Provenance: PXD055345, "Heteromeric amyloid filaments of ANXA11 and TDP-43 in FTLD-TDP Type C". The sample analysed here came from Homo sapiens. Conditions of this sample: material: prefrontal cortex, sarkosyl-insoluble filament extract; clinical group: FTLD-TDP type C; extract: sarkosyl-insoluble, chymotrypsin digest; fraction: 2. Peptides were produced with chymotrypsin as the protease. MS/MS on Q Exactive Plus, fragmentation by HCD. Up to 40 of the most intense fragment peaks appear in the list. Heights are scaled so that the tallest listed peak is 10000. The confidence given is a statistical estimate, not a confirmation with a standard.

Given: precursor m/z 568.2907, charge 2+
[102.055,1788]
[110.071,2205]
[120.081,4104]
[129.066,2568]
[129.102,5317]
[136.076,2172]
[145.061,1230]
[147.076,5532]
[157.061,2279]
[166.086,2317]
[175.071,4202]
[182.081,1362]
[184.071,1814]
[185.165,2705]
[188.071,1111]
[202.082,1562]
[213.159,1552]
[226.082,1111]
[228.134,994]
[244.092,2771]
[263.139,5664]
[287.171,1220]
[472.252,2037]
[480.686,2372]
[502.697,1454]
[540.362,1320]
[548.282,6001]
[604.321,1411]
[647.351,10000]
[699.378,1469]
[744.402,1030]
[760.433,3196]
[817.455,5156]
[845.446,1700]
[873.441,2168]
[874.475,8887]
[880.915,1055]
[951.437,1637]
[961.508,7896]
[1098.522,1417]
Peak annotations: 166.09: y(1)+; 263.14: y(2)+; 548.28: y(4)+; 647.35: y(5)+; 760.43: y(6)+; 817.46: y(7)+; 874.48: y(8)+; 961.51: y(9)+; 175.07: b(2)+; 744.40: b(8)+; 873.44: b(9)+; 472.25: y(9)-H2O++; 157.06: b(2)-H2O+; 244.09: b(3)-H2O+; 147.08: a(2)+; 845.45: a(9)+; 145.06: SG internal; 184.07: SGG-H2O internal; 185.17: LV-CO internal; 202.08: SGG internal; 213.16: LV internal; 228.13: GGL internal; 102.06: imm(E); 120.08: imm(F)
Sequence: SSSGGLVREPF
Estimated confidence: 99%
PTMs: none
Elemental formula: C49H78N14O17
Precursor mass error: -0.1 ppm
Matched intensity: 75%
Bond coverage: 9 of 10
Source protein: SH2 domain-containing protein 5 (SH2D5, Q6ZV89)
Species: Homo sapiens
Precursor neutral mass: 1134.567 Da
Order not fixed by the main ion series: none